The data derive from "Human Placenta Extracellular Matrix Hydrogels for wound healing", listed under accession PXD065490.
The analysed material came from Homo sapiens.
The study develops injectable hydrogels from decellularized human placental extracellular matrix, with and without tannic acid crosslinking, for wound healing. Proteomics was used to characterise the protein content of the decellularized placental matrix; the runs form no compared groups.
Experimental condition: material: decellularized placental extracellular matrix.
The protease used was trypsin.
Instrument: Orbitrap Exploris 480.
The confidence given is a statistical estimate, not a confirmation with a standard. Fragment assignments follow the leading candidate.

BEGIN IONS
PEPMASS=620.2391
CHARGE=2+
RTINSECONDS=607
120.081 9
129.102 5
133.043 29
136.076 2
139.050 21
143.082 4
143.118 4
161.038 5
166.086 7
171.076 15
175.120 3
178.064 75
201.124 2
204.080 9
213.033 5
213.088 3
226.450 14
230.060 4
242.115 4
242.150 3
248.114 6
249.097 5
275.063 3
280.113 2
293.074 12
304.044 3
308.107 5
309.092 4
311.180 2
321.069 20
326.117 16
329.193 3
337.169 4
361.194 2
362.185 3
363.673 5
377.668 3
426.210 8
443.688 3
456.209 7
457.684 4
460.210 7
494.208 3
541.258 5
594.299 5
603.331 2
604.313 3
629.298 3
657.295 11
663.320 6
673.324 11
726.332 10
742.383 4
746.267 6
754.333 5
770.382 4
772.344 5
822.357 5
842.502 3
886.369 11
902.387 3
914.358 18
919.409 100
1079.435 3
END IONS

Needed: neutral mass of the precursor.
Mass (neutral) 1238.464 Da, computed as (m/z − 1.00728) × 2.

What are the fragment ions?
166.086 (y1); 326.117 (y2); 494.208 (y4); 822.357 (y7); 919.409 (y8); 460.210 (y8 2+); 1079.435 (y9); 321.069 (b2); 746.267 (b6); 914.358 (b8); 457.684 (b8 2+); 308.107 (y2-H2O); 902.387 (y8-NH3); 133.043 (a1); 293.074 (a2); 886.369 (a8); 213.088 (int(DP)); 311.180 (int(PGR)); 426.210 (int(PGRD)); 594.299 (int(PGRDPA)); 120.081 (imm F)

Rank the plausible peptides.
  C(+57.02)C(+57.02)PGRDPAC(+57.02)F (prob. 99%)

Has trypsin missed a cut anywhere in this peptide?
Missed cleavage count: 1; located after R5.

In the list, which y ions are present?
y1, y2, y4, y7, y8 and y9.

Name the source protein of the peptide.
Somatomedin-B and thrombospondin type-1 domain-containing protein (SBSPON, Q8IVN8), residues 28 to 37.

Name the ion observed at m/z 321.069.
The signal at m/z 321.069 is annotated b2: the first 2 residues (CC), charge 1+.